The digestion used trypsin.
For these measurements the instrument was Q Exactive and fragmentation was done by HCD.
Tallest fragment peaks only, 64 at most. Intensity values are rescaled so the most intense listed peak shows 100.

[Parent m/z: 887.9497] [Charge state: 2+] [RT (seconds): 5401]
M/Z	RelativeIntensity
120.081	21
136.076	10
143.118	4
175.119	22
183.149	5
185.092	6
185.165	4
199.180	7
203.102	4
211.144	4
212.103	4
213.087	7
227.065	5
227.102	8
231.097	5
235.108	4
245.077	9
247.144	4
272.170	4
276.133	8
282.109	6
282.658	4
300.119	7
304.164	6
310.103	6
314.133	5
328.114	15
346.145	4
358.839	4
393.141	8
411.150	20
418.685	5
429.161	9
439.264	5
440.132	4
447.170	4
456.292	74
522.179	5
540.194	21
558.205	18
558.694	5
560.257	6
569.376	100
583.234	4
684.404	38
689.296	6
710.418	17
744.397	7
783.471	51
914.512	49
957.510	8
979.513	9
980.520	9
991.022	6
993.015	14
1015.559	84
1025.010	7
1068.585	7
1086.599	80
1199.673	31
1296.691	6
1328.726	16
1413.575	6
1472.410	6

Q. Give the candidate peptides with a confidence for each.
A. {"EDTTELATMVDLPAIR": 0.99}

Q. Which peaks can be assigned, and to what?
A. 175.119 is y1 | 183.149 is internal-LP-CO | 185.092 is internal-TT-H2O | 203.102 is internal-TT | 211.144 is internal-LP | 213.087 is internal-TE-H2O | 227.065 is b2-H2O | 231.097 is internal-TE | 245.077 is b2 | 328.114 is b3-H2O | 346.145 is internal-MVD | 429.161 is b4-H2O | 439.264 is y4-NH3 | 447.170 is b4 | 456.292 is y4 | 558.205 is b5-H2O | 569.376 is y5 | 684.404 is y6 | 689.296 is b6 | 783.471 is y7 | 914.512 is y8 | 1015.559 is y9 | 1068.585 is y10-H2O | 1086.599 is y10 | 1199.673 is y11 | 1328.726 is y12

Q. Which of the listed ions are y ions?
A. y1, y4, y5, y6, y7, y8, y9, y10, y11 and y12.